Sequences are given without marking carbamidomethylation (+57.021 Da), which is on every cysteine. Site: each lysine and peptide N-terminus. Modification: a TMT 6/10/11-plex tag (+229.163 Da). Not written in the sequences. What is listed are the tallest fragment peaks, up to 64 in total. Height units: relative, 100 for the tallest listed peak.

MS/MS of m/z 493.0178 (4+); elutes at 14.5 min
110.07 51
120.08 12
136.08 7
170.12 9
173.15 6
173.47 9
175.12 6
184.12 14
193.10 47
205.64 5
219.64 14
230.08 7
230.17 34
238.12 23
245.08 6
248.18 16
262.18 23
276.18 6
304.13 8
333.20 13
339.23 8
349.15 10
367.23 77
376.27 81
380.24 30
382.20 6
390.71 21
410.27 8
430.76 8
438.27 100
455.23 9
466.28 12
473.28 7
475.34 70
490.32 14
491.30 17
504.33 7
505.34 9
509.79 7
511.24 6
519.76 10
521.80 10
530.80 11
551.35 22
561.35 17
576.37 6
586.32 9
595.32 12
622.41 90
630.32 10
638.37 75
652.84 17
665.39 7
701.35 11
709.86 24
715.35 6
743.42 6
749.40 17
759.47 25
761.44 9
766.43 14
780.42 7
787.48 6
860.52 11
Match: HALNDEEATHFVK
Match confidence: near certain, 99%
Lower-ranked matches: none in contention
Formula: C82[13C]8H139N21[15N]2O26
Share of listed intensity explained: 69%
Bond coverage: 12 of 12
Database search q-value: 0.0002
Protein's organism: Chaetomium thermophilum
Neutral mass: 1968.042 Da
Fragment assignments: {"376.27": "y(1)+", "475.34": "y(2)+", "622.41": "y(3)+", "759.47": "y(4)+", "380.24": "y(4)++", "860.52": "y(5)+", "430.76": "y(5)++", "466.28": "y(6)++", "530.80": "y(7)++", "595.32": "y(8)++", "652.84": "y(9)++", "709.86": "y(10)++", "367.23": "b(1)+", "184.12": "b(1)++", "438.27": "b(2)+", "219.64": "b(2)++", "551.35": "b(3)+", "276.18": "b(3)++", "665.39": "b(4)+", "333.20": "b(4)++", "780.42": "b(5)+", "390.71": "b(5)++", "455.23": "b(6)++", "519.76": "b(7)++", "521.80": "y(7)-H2O++", "586.32": "y(8)-H2O++", "701.35": "y(10)-NH3++", "382.20": "b(5)-NH3++", "511.24": "b(7)-NH3++", "339.23": "a(1)+", "410.27": "a(2)+", "230.08": "internal ND", "245.08": "internal DE", "110.07": "imm(H)", "120.08": "imm(F)", "230.17": "tag ion"}

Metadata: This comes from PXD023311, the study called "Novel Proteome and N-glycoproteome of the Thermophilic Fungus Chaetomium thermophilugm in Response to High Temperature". Sample organism: Thermochaetoides thermophila. Sample details: strain: CGMCC 3.17990; material: mycelium; medium: CCM medium; time: 3 days growth; temperature: 30, 50 and 55 °C mixed in one TMT set; fraction: 9. The protein sample was treated with trypsin for digestion. Instrument used: Q Exactive Plus. Fragmentation used: HCD.